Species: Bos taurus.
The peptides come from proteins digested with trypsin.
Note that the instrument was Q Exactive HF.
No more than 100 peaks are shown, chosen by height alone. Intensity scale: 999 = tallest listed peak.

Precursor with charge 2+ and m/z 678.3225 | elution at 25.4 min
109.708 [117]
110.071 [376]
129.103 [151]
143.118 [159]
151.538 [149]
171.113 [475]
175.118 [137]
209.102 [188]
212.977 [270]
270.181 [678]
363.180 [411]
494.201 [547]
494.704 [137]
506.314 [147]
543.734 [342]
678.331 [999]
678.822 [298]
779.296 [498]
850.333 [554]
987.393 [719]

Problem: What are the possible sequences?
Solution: AVVVHAGEDDMGR (0.99)

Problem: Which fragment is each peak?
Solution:
- 175.118: y1
- 363.180: y3
- 779.296: y7
- 850.333: y8
- 987.393: y9
- 494.201: y9^2
- 543.734: y10^2
- 171.113: b2
- 270.181: b3
- 143.118: a2
- 209.102: int. HA
- 110.071: immonium H
- 494.704: y9^2+i